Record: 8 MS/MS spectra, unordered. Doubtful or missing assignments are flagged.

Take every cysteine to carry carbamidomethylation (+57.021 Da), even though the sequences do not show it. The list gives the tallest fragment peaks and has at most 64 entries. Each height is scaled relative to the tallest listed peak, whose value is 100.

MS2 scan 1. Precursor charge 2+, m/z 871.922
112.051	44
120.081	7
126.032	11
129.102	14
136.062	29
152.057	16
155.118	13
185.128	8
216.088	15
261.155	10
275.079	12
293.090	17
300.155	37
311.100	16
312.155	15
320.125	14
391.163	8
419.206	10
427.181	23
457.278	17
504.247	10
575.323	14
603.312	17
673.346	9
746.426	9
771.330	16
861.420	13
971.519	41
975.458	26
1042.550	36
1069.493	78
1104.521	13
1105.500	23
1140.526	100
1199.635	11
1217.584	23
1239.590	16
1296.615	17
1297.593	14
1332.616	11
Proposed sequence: LADFGVAGQLTDT(+79.97)LNK (confidence 0.95); or LADFGVAGQLT(+79.97)DTLNK (confidence 0.05)
The fragments leave the site open.
Share of listed intensity explained: 55%
Interpreted peaks (best match):
112.051	44	?
120.081	7	Imm-F
126.032	11	?
129.102	14	y1-H2O
136.062	29	?
152.057	16	?
155.118	13	?
185.128	8	b2
216.088	15	?
261.155	10	y2
275.079	12	?
293.090	17	?
300.155	37	b3
311.100	16	?
312.155	15	?
320.125	14	int DFG
391.163	8	int ADFG
419.206	10	?
427.181	23	?
457.278	17	y4-H3PO4
504.247	10	b5
575.323	14	?
603.312	17	b6
673.346	9	y6-H3PO4
746.426	9	?
771.330	16	y6
861.420	13	?
971.519	41	y9-H3PO4
975.458	26	?
1042.550	36	y10-H3PO4
1069.493	78	y9
1104.521	13	?
1105.500	23	?
1140.526	100	y10
1199.635	11	?
1217.584	23	?
1239.590	16	y11
1296.615	17	y12
1297.593	14	?
1332.616	11	?

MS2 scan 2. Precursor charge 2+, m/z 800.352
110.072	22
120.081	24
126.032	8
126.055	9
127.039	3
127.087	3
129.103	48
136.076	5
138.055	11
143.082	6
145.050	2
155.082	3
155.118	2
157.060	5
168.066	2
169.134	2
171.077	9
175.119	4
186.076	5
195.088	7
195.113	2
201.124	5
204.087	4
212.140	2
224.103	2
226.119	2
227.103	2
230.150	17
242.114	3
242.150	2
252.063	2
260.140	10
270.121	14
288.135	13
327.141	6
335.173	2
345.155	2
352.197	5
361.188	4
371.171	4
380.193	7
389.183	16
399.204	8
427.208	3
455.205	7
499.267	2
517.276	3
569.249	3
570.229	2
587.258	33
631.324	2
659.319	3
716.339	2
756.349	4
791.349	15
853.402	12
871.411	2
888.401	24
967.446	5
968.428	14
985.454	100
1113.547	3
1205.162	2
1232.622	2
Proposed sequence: FS(+79.97)ATKPPGFPYGHN (confidence 0.55); or FSAT(+79.97)KPPGFPYGHN (confidence 0.40)
The fragments leave the site open.
Interpreted peaks (best match):
110.072	22	Imm-H
120.081	24	Imm-F
126.032	8	?
126.055	9	?
127.039	3	?
127.087	3	int PG-CO
129.103	48	?
136.076	5	Imm-Y
138.055	11	?
143.082	6	?
145.050	2	?
155.082	3	int PG
155.118	2	?
157.060	5	?
168.066	2	?
169.134	2	?
171.077	9	?
175.119	4	?
186.076	5	?
195.088	7	int GH
195.113	2	int PP
201.124	5	?
204.087	4	?
212.140	2	int TK-H2O
224.103	2	?
226.119	2	?
227.103	2	?
230.150	17	int TK
242.114	3	?
242.150	2	?
252.063	2	?
260.140	10	?
270.121	14	y2
288.135	13	b3-H3PO4
327.141	6	y3
335.173	2	?
345.155	2	?
352.197	5	?
361.188	4	?
371.171	4	?
380.193	7	?
389.183	16	b4-H3PO4
399.204	8	int PPGF
427.208	3	?
455.205	7	int PYGH
499.267	2	?
517.276	3	b5-H3PO4
569.249	3	?
570.229	2	y5-NH3
587.258	33	y5
631.324	2	?
659.319	3	int PPGFPY
716.339	2	?
756.349	4	?
791.349	15	y7
853.402	12	?
871.411	2	?
888.401	24	y8
967.446	5	?
968.428	14	y9-NH3
985.454	100	y9
1113.547	3	y10
1205.162	2	?
1232.622	2	b12-H3PO4

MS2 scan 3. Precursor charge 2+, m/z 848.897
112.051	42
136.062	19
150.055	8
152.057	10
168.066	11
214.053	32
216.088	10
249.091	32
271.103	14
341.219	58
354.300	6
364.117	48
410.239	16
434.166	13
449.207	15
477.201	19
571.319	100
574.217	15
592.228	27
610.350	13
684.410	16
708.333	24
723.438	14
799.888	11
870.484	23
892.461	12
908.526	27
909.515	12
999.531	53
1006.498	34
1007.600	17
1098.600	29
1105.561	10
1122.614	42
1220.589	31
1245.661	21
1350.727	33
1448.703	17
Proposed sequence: TM(+15.99)DLDVNALSIS(+79.97)PPK (confidence 0.98)
Share of listed intensity explained: 52%
Interpreted peaks:
112.051	42	?
136.062	19	?
150.055	8	?
152.057	10	?
168.066	11	?
214.053	32	?
216.088	10	?
249.091	32	b2
271.103	14	?
341.219	58	y3
354.300	6	?
364.117	48	b3
410.239	16	y4-H3PO4
434.166	13	?
449.207	15	a4
477.201	19	b4
571.319	100	?
574.217	15	b5-H2O
592.228	27	b5
610.350	13	y6-H3PO4
684.410	16	?
708.333	24	y6
723.438	14	y7-H3PO4
799.888	11	?
870.484	23	?
892.461	12	y8
908.526	27	y9-H3PO4
909.515	12	?
999.531	53	?
1006.498	34	y9
1007.600	17	?
1098.600	29	?
1105.561	10	y10
1122.614	42	y11-H3PO4
1220.589	31	y11
1245.661	21	?
1350.727	33	y13-H3PO4
1448.703	17	y13

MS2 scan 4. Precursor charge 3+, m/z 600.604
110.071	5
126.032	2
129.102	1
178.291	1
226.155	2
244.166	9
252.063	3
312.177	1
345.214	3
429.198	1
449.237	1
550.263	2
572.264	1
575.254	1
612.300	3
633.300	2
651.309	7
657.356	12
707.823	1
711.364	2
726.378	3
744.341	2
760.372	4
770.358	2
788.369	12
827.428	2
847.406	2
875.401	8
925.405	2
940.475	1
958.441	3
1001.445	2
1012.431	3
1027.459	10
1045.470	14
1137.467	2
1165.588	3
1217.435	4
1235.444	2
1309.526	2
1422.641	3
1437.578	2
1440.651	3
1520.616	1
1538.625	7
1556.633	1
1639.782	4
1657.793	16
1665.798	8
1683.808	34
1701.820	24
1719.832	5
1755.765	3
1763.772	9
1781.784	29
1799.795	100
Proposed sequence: RYETTHSTS(+79.97)PSQTPK (confidence 0.95); or RYETTHST(+79.97)SPSQTPK (confidence 0.05)
The fragments leave the site open.
Share of listed intensity explained: 54%
Interpreted peaks (best match):
110.071	5	Imm-H
126.032	2	?
129.102	1	y1-H2O
178.291	1	?
226.155	2	y2-H2O
244.166	9	y2
252.063	3	?
312.177	1	?
345.214	3	y3
429.198	1	b7-H2O 2+
449.237	1	?
550.263	2	b4
572.264	1	?
575.254	1	y10 2+
612.300	3	?
633.300	2	b5-H2O
651.309	7	b5
657.356	12	y6
707.823	1	?
711.364	2	?
726.378	3	y7-H3PO4
744.341	2	?
760.372	4	a6
770.358	2	b6-H2O
788.369	12	b6
827.428	2	y8-H3PO4
847.406	2	a7
875.401	8	b7
925.405	2	y8
940.475	1	?
958.441	3	b8-H2O
1001.445	2	?
1012.431	3	y9
1027.459	10	?
1045.470	14	b9-H3PO4
1137.467	2	?
1165.588	3	?
1217.435	4	?
1235.444	2	?
1309.526	2	b11-H2O
1422.641	3	?
1437.578	2	b12-H2O
1440.651	3	?
1520.616	1	?
1538.625	7	b13-H2O
1556.633	1	b13
1639.782	4	?
1657.793	16	?
1665.798	8	?
1683.808	34	?
1701.820	24	?
1719.832	5	?
1755.765	3	?
1763.772	9	?
1781.784	29	?
1799.795	100	prec

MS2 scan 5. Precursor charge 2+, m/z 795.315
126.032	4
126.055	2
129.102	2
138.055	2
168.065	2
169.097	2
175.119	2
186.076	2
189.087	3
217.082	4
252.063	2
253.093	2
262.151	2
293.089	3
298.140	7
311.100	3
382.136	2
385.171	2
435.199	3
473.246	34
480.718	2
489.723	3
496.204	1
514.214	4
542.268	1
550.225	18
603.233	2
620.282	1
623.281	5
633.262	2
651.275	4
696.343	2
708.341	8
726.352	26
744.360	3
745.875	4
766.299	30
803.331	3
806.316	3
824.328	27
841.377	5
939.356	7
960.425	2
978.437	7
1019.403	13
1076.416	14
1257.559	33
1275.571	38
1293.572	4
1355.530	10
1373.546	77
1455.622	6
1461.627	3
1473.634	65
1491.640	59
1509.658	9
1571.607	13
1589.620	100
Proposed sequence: SEPAEHDPSS(+79.97)PNSR (confidence 0.95)
Share of listed intensity explained: 66%
Interpreted peaks:
126.032	4	?
126.055	2	?
129.102	2	?
138.055	2	?
168.065	2	?
169.097	2	int PA
175.119	2	y1
186.076	2	?
189.087	3	a2
217.082	4	b2
252.063	2	?
253.093	2	int HD
262.151	2	y2
293.089	3	?
298.140	7	int EPA
311.100	3	?
382.136	2	int EHD
385.171	2	b4
435.199	3	int PAEH
473.246	34	y4
480.718	2	?
489.723	3	y9-H3PO4 2+
496.204	1	b5-H2O
514.214	4	b5
542.268	1	y5-H3PO4
550.225	18	int PAEHD
603.233	2	y10 2+
620.282	1	?
623.281	5	a6
633.262	2	b6-H2O
651.275	4	b6
696.343	2	?
708.341	8	?
726.352	26	y7-H3PO4
744.360	3	?
745.875	4	?
766.299	30	b7
803.331	3	?
806.316	3	y7-H2O
824.328	27	y7
841.377	5	y8-H3PO4
939.356	7	y8
960.425	2	?
978.437	7	y9-H3PO4
1019.403	13	b10-H3PO4
1076.416	14	y9
1257.559	33	?
1275.571	38	y12-H3PO4
1293.572	4	?
1355.530	10	y12-H2O
1373.546	77	y12
1455.622	6	?
1461.627	3	?
1473.634	65	?
1491.640	59	?
1509.658	9	?
1571.607	13	?
1589.620	100	prec

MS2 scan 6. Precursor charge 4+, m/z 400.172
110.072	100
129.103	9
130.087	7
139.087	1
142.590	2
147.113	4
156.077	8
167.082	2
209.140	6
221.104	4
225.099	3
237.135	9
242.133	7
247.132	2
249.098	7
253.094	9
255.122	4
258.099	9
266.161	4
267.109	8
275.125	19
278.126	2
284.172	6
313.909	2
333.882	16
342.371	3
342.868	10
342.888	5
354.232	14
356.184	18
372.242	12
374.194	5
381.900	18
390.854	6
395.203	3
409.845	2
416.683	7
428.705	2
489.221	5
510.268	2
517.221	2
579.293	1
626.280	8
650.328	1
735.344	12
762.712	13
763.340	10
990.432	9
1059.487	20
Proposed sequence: HHVHDHSAS(+79.97)PEHK (confidence 0.70); or HHVHDHS(+79.97)ASPEHK (confidence 0.30)
The fragments leave the site open.
Interpreted peaks (best match):
110.072	100	Imm-H
129.103	9	y1-H2O
130.087	7	y1-NH3
139.087	1	?
142.590	2	y2 2+
147.113	4	y1
156.077	8	?
167.082	2	?
209.140	6	int HV-CO
221.104	4	?
225.099	3	int HS
237.135	9	int HV
242.133	7	?
247.132	2	a2
249.098	7	int EH-H2O
253.094	9	int HD
255.122	4	?
258.099	9	?
266.161	4	y2-H2O
267.109	8	int EH
275.125	19	b2
278.126	2	?
284.172	6	y2
313.909	2	?
333.882	16	?
342.371	3	?
342.868	10	?
342.888	5	?
354.232	14	?
356.184	18	b3-H2O
372.242	12	?
374.194	5	b3
381.900	18	?
390.854	6	?
395.203	3	y3-H2O
409.845	2	?
416.683	7	b7-H2O 2+
428.705	2	?
489.221	5	int HVHD
510.268	2	y4
517.221	2	?
579.293	1	y5-H3PO4
626.280	8	b5
650.328	1	y6-H3PO4
735.344	12	a6
762.712	13	?
763.340	10	b6
990.432	9	b9-H3PO4
1059.487	20	?

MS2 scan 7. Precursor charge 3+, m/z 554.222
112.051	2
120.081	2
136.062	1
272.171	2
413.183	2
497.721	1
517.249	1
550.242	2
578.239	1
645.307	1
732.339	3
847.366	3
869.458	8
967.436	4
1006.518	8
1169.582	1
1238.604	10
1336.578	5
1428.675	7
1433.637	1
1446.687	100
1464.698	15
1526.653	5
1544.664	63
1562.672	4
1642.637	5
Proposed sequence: EPS(+79.97)YHGSRDS(+79.97)LPR (confidence 0.50); or EPS(+79.97)YHGS(+79.97)RDSLPR (confidence 0.35)
The fragments leave the site open.
Interpreted peaks (best match):
112.051	2	?
120.081	2	?
136.062	1	?
272.171	2	y2
413.183	2	?
497.721	1	?
517.249	1	?
550.242	2	?
578.239	1	?
645.307	1	?
732.339	3	?
847.366	3	?
869.458	8	y8-H3PO4
967.436	4	y8
1006.518	8	y9-H3PO4
1169.582	1	y10-H3PO4
1238.604	10	?
1336.578	5	y11-H3PO4
1428.675	7	?
1433.637	1	y12-H3PO4
1446.687	100	?
1464.698	15	?
1526.653	5	?
1544.664	63	?
1562.672	4	?
1642.637	5	?

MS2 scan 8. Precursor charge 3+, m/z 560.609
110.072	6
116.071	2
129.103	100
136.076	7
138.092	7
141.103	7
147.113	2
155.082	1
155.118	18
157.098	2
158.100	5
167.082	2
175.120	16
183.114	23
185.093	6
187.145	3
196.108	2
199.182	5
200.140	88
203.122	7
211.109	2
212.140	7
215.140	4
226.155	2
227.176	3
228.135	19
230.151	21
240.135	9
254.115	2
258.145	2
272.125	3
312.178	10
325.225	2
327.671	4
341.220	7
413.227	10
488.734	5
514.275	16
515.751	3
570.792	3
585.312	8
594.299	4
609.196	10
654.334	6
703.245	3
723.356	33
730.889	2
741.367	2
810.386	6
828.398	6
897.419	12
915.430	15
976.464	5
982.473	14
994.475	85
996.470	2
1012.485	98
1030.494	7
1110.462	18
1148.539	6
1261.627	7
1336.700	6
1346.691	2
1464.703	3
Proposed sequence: NLLTKPSSSS(+79.97)ATTHR (confidence 0.95)
Share of listed intensity explained: 50%
Interpreted peaks:
110.072	6	Imm-H
116.071	2	?
129.103	100	?
136.076	7	?
138.092	7	?
141.103	7	?
147.113	2	?
155.082	1	?
155.118	18	?
157.098	2	int PS-CO
158.100	5	?
167.082	2	int PS-H2O
175.120	16	y1
183.114	23	?
185.093	6	int PS
187.145	3	int LT-CO
196.108	2	?
199.182	5	int LL-CO
200.140	88	a2
203.122	7	?
211.109	2	b2-NH3
212.140	7	int TK-H2O
215.140	4	int LT
226.155	2	int KP
227.176	3	int LL
228.135	19	b2
230.151	21	int TK
240.135	9	?
254.115	2	int PSS-H2O
258.145	2	?
272.125	3	int PSS
312.178	10	y2
325.225	2	?
327.671	4	y6-H3PO4 2+
341.220	7	b3
413.227	10	y3
488.734	5	?
514.275	16	y4
515.751	3	?
570.792	3	y11-H3PO4 2+
585.312	8	y5
594.299	4	?
609.196	10	?
654.334	6	y6-H3PO4
703.245	3	?
723.356	33	?
730.889	2	?
741.367	2	y7-H3PO4
810.386	6	?
828.398	6	y8-H3PO4
897.419	12	?
915.430	15	y9-H3PO4
976.464	5	?
982.473	14	?
994.475	85	?
996.470	2	?
1012.485	98	y10-H3PO4
1030.494	7	?
1110.462	18	y10
1148.539	6	b11-H2O
1261.627	7	?
1336.700	6	?
1346.691	2	?
1464.703	3	?

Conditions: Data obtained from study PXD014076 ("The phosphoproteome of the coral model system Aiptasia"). Taxon: Exaiptasia diaphana. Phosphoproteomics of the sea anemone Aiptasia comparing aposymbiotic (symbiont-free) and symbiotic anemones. Digestion of the proteins employed trypsin. Note that fragments of known charge are reported as if singly charged.